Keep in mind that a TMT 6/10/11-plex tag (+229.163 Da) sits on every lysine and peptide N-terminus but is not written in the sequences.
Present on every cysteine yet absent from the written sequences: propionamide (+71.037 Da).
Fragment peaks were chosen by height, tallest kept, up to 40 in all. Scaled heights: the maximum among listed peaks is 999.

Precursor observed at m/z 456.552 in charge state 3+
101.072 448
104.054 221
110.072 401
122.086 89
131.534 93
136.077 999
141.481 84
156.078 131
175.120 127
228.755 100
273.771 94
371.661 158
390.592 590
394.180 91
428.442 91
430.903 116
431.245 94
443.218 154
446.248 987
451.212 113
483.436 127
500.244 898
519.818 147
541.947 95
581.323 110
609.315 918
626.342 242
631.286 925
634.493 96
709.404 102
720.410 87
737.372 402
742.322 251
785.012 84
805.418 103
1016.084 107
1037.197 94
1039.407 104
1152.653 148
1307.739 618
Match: ESYQMGHMR (98%)
Formula: C54[13C]4H91N16[15N]O17S2 | Explained intensity: 65% | Bond coverage: 6 of 8 | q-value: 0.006 | Source protein: Disintegrin and metalloproteinase domain-containing protein 10 (Adam10, O35598) | Protein positions: 740-748 | Protein's organism: Mus musculus | Order not fixed by the main ion series: E1-S2, H7-M8
Peaks accounted for:
imm Q 101.072
imm M 104.054
imm H 110.072
imm Y 136.077
y1 175.120
y6-NH3++ 371.661
y3 443.218
b2 446.248
y4 500.244
a3 581.323
b3 609.315
y5 631.286
b4 737.372
y6-NH3 742.322

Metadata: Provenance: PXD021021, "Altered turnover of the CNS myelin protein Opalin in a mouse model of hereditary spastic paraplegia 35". Sample organism: Mus musculus. Conditions of this sample: material: brain myelin; mixed conditions: wild type and FA2H knockout at 6, 13 and 17 months. Proteins were digested with trypsin. The instrument was LTQ Orbitrap Velos. These are deconvoluted peaks, so an ion of higher charge, the precursor included, can appear at its 1+ m/z.